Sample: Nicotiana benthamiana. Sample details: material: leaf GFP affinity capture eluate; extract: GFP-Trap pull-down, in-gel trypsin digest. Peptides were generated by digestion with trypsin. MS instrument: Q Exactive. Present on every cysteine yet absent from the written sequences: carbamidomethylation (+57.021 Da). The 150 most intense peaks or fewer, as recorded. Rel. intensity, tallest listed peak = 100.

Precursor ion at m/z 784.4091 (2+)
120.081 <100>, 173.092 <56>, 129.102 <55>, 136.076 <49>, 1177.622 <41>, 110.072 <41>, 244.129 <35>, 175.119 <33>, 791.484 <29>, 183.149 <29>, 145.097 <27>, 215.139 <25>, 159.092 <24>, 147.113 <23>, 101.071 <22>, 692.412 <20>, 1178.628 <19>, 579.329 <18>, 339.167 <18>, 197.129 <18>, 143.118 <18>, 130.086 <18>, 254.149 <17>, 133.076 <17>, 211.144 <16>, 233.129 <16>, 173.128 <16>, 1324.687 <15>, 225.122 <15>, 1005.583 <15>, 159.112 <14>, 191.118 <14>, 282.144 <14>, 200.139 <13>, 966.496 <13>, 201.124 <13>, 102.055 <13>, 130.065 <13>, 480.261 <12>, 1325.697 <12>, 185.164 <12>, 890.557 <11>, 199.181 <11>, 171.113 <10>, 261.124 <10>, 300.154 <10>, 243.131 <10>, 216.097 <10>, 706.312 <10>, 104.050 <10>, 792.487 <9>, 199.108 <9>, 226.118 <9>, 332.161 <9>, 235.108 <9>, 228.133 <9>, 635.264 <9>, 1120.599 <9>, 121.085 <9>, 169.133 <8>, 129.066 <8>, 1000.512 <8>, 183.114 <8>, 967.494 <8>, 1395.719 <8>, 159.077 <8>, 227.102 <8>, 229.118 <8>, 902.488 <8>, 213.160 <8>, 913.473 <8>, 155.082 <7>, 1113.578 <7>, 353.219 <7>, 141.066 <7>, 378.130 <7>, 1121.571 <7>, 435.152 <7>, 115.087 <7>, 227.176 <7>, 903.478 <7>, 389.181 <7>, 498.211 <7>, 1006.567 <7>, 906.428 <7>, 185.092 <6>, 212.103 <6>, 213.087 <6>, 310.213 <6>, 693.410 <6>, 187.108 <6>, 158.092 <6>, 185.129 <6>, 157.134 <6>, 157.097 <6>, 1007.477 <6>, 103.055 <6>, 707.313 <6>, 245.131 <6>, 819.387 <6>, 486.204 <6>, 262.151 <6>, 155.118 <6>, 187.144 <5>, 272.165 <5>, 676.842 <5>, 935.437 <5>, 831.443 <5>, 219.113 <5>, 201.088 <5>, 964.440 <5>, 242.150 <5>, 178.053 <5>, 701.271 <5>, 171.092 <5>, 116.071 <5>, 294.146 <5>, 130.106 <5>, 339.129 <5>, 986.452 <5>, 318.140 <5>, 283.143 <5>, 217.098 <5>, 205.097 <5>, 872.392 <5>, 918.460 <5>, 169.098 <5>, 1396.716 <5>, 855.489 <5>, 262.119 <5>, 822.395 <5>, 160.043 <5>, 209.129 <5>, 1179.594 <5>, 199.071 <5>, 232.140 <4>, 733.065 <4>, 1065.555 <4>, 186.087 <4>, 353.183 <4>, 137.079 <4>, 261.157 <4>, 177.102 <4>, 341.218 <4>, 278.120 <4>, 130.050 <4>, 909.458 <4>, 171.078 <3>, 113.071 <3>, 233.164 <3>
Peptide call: TAAFGDDVVIVAAYR
Probability correct: 99%
Close rivals: none in contention
Calculated mass: 1566.8042 Da | Precursor error: -0.4 ppm | Backbone bonds with an ion: 11 of 14 | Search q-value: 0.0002 | From protein: acetyl-CoA C-acyltransferase (LOC104242888, A0A1U7YAL7) | Position in protein: 69-83 | Precursor neutral mass: 1566.804 Da | Order taken from the database: T1-A2, A12-Y14
Matched peaks:
120.081,immonium F
121.085,immonium F iso1
136.076,immonium Y
137.079,immonium Y iso1
145.097,a2
155.082,b2-H2O
158.092,y1-NH3
173.092,b2
175.119,y1
226.118,b3-H2O
242.150,int(VAA)
244.129,b3
245.131,b3 iso1
435.152,int(FGDD)
480.261,y4
579.329,y5
692.412,y6
693.410,y6 iso1
791.484,y7
792.487,y7 iso1
890.557,y8
1005.583,y9
1120.599,y10
1177.622,y11
1178.628,y11 iso1
1324.687,y12
1325.697,y12 iso1
1395.719,y13
1396.716,y13 iso1